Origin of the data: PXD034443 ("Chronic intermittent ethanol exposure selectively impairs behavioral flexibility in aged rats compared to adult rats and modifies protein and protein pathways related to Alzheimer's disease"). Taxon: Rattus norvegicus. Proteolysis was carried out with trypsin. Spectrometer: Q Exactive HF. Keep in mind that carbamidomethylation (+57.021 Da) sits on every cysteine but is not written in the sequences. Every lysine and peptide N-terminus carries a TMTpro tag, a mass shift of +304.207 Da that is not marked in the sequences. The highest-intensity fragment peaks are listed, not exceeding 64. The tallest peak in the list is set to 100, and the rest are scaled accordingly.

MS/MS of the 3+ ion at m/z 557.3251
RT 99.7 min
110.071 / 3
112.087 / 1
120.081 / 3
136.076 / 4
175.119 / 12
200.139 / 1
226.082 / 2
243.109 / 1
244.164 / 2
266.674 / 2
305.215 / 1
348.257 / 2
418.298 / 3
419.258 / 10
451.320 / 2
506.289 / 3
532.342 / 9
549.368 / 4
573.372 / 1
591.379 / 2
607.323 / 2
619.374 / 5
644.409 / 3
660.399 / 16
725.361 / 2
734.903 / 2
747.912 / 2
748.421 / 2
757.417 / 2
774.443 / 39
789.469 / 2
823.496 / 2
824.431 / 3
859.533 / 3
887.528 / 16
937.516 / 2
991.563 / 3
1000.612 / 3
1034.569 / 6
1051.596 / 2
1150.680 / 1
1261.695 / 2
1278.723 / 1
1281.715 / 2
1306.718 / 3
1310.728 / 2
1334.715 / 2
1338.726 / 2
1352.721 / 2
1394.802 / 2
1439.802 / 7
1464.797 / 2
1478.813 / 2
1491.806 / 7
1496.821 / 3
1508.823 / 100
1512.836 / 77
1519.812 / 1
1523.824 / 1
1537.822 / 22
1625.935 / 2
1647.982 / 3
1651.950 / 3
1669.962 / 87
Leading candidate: NTPLFLQYLTR 65%
Precursor neutral mass: 1668.953 Da
Peak annotations: 1669.962 = prec; 175.119 = y_1; 419.258 = b_1; 136.076 = imm Y; 120.081 = imm F; 1281.715 = b_8; 1478.813 = b_10-NH3; 1394.802 = b_9; 112.087 = imm R-NH3; 305.215 = intact tag